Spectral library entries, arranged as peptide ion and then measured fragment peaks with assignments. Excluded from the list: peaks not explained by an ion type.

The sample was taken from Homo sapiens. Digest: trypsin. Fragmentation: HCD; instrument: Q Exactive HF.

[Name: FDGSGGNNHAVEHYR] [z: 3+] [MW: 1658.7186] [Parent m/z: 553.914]
Mass | I | label
:-: | :-: | :-:
175.119 | 17 | y1
235.107 | 26 | a2
263.102 | 23 | b2
604.282 | 19 | y4
627.288 | 20 | y11^2
670.809 | 17 | y12^2
690.805 | 26 | y13-NH3^2
699.318 | 100 | y13^2
703.352 | 13 | y5
747.827 | 13 | y14-H2O^2
756.838 | 56 | y14^2
774.380 | 23 | y6
Confidence: 99%

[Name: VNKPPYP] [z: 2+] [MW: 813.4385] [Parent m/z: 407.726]
Mass | I | label
:-: | :-: | :-:
197.091 | 7 | b2-NH3
214.118 | 7 | b2
261.123 | 10 | y2-H2O
279.132 | 6 | y2
323.208 | 5 | KPP internal
342.214 | 5 | b3
358.177 | 23 | y3-H2O
376.187 | 6 | y3
422.236 | 4 | b4-NH3
439.264 | 4 | b4
473.239 | 100 | y4
486.270 | 12 | KPPY internal
601.333 | 28 | y5
671.385 | 5 | a6
682.357 | 12 | b6-NH3
699.380 | 13 | b6
715.378 | 50 | y6
Confidence: 99%

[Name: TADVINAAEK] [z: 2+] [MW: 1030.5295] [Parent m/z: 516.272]
Mass | I | label
:-: | :-: | :-:
145.097 | 78 | a2
147.112 | 21 | y1
155.080 | 7 | b2-H2O
173.092 | 45 | b2
186.087 | 9 | NA internal
228.134 | 12 | IN internal
258.148 | 8 | y2-H2O
288.118 | 53 | b3
347.192 | 14 | y3
532.272 | 39 | y5
645.353 | 62 | y6
744.430 | 21 | y7
859.444 | 100 | y8
Confidence: 99%

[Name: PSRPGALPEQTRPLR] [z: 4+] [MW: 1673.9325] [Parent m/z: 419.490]
Mass | I | label
:-: | :-: | :-:
175.120 | 6 | y1
226.119 | 2 | PGA internal
244.140 | 3 | SR internal
248.137 | 3 | b5^2
283.656 | 11 | b6^2
321.706 | 2 | y5^2
332.858 | 16 | y8^3
339.203 | 1 | PGAL internal
340.198 | 9 | b7^2
341.194 | 3 | b3
385.257 | 6 | y3
385.736 | 10 | y6^2
441.252 | 2 | y7-H2O^2
445.589 | 3 | y12^3
450.257 | 12 | y7^2
490.272 | 8 | y8-NH3^2
495.271 | 4 | b5
497.625 | 4 | y13^3
497.957 | 5 | y13^3 13C
498.784 | 99 | y8^2
524.332 | 1 | y4-NH3
526.635 | 100 | y14^3
538.310 | 11 | a6
549.280 | 3 | b6-NH3
555.328 | 6 | y9^2
566.305 | 40 | b6
582.335 | 4 | y10-NH3^2
619.352 | 2 | y11^2
619.857 | 2 | y11^2 13C
625.380 | 4 | y5-NH3
651.396 | 6 | a7
667.881 | 12 | y12^2
679.391 | 8 | b7
753.444 | 4 | y6-NH3
882.483 | 3 | y7-NH3
979.532 | 1 | y8-NH3
Confidence: 99%